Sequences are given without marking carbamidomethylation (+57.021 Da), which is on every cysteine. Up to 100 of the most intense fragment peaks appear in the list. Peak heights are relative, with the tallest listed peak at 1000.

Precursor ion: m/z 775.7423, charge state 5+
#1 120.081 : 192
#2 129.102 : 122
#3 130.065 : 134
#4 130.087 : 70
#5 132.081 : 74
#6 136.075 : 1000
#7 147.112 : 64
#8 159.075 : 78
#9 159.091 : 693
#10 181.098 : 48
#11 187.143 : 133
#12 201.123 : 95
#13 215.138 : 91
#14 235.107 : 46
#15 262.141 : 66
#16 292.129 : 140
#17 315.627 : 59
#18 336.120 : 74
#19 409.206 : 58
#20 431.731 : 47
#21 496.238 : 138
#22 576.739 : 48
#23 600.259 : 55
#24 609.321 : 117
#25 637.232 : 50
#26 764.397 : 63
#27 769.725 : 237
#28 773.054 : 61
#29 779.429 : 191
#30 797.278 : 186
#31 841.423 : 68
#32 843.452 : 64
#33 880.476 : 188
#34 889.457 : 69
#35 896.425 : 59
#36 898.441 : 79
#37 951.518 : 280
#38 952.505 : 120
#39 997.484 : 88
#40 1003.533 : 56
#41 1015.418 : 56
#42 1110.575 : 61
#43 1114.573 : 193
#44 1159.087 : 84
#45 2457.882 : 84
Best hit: YQEDTCYGDAGSAFAVHDLEEDTWYATGILSFDK
Reliability: 90%
PTMs: only the fixed ones | Molecular formula: C172H240N40O61S | Error: +3.2 ppm | Cleavages seen: 11 of 33 | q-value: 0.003 | Measured neutral mass: 3873.675 Da | Residues whose order the peaks leave open: Y1-Q2, E3-C6, Y7-W24, G28-I29
Peak labels: imm. Y 136.08 | imm. W 159.09 | y9 951.52 | y10 1114.57 | imm. F 120.08 | y7 779.43 | y8 880.48 | b6 797.28 | b2 292.13 | y4 496.24 | y1-H2O 129.10 | y5 609.32 | int LS 201.12 | int SA 159.08 | int YGD 336.12 | y1-NH3 130.09 | y2 262.14 | y1 147.11 | y3 409.21 | y8-H2O++ 431.73 | int YA 235.11

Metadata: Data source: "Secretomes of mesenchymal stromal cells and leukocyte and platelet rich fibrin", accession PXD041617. Sample: Homo sapiens. The sample: material: L-PRF conditioned medium; extract: conditioned medium, 3 kDa ultrafiltration. Proteolysis was carried out with trypsin. These are HCD spectra acquired on LTQ Orbitrap Elite.